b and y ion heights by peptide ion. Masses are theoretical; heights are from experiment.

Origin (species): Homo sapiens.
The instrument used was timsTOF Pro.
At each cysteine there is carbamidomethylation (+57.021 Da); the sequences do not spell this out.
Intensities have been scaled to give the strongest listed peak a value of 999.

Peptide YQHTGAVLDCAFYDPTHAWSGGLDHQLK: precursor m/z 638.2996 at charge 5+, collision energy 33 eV
- 1211.617 : 558 y11
- 1159.518 : 436 y20++
- 1021.990 : 211 y18++
- 986.471 : 407 y17++
- 985.474 : 397 b9
- 954.500 : 450 y9
- 912.937 : 725 y16++
- 870.447 : 343 b8
- 867.468 : 382 y8
- 831.405 : 485 y15++
- 810.447 : 108 y7
- 773.892 : 490 y14++
- 757.363 : 842 b7
- 753.425 : 108 y6
- 674.841 : 749 y12++
- 658.294 : 421 b6
- 640.341 : 485 y5
- 587.257 : 264 b5
- 530.236 : 470 b4
- 525.314 : 362 y4
- 435.727 : 705 b8++
- 379.185 : 999 b7++

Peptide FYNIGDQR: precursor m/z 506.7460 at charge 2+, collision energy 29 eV
- 865.416 : 235 y7
- 702.353 : 999 y6
- 588.310 : 550 y5
- 475.226 : 190 y4
- 425.182 : 139 b3
- 311.139 : 176 b2
- 303.178 : 745 y2

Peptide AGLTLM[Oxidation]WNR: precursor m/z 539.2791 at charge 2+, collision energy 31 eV
- 1006.514 : 479 y8
- 836.408 : 554 y6
- 735.361 : 999 y5
- 622.277 : 425 y4
- 289.162 : 554 y2

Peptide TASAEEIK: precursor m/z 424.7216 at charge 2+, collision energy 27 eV
- 747.388 : 957 y7
- 676.351 : 765 y6
- 589.319 : 999 y5
- 518.282 : 819 y4
- 389.239 : 935 y3

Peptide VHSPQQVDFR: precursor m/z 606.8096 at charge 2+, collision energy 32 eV
- 1038.500 : 360 b9
- 976.485 : 198 y8
- 891.432 : 99 b8
- 889.453 : 698 y7
- 792.400 : 158 y6
- 549.278 : 472 b5
- 536.283 : 279 y4
- 324.167 : 481 b3
- 322.187 : 463 y2
- 237.135 : 999 b2

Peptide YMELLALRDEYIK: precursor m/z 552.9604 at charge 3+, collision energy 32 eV
- 1234.614 : 272 b10
- 1233.720 : 184 y10
- 1120.636 : 253 y9
- 1007.552 : 101 y8
- 990.544 : 359 b8
- 936.515 : 359 y7
- 823.431 : 447 y6
- 747.405 : 437 y12++
- 681.885 : 654 y11++
- 650.322 : 424 b5
- 617.364 : 603 y10++
- 552.303 : 488 y4
- 504.280 : 539 y8++
- 260.197 : 999 y2

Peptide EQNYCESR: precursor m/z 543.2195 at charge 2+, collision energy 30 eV
- 828.331 : 795 y6
- 714.288 : 999 y5
- 551.224 : 970 y4
- 535.215 : 737 b4
- 391.194 : 970 y3